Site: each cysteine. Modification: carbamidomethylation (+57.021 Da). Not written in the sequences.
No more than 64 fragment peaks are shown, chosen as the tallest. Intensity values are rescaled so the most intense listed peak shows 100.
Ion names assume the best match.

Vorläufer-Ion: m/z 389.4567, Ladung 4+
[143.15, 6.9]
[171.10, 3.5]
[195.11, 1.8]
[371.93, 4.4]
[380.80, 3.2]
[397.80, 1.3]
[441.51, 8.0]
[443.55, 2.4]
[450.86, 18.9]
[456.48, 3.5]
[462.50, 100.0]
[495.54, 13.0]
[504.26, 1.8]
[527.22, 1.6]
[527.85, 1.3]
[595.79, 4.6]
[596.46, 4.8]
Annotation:
* 441.51 = y7++
* 595.79 = y10++
* 443.55 = y11+++
* 462.50 = y12+++
* 495.54 = y13+++
* 171.10 = b2
* 143.15 = a2
Suggested sequence: AVGHHGDGPRPWLR (0.90)
Molecular formula: C69H103N25O17; Calculated monoisotopic mass: 1553.7964 Da; Intensity explained: 76%; Cleavages seen: 5 of 13; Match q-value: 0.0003; Measured neutral mass: 1553.798 Da; Residues whose order the peaks leave open: H5-D7, G8-R14

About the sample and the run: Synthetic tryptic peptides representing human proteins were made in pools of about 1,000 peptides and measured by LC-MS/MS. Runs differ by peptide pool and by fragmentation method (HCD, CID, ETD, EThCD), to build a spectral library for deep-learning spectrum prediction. Recorded for this sample: run type: standard; material: synthetic tryptic peptide pool. Spectra from Orbitrap Fusion ETD, fragmentation method CID. Low-resolution MS/MS; allow 0.5 m/z on fragment masses. No biological sample was used; the peptides were synthesised.